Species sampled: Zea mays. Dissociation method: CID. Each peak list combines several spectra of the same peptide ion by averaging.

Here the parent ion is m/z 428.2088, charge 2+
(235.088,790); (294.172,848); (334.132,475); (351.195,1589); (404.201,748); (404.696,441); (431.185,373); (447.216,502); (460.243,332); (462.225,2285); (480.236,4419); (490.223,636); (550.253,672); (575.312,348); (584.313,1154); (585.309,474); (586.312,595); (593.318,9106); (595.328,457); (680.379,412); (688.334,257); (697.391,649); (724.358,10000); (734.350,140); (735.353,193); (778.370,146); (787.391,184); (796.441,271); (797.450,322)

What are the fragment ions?
a2 (235.088), y2 (294.172), internal EGF (334.132), y3 (351.195), internal MIEG (431.185), internal IEGF (447.216), y4-H2O (462.225), y4 (480.236), y5-H2O (575.312), y5 (593.318), y6 (724.358)

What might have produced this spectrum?
* MMIEGFK (99%)

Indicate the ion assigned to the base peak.
m/z 724.358 represents y6, namely the last 6 residues (MIEGFK), charge 1+.

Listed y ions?
y2, y3, y4, y5 and y6.

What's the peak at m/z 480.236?
Peak m/z 480.236 -> y4: the last 4 residues (EGFK), charge 1+.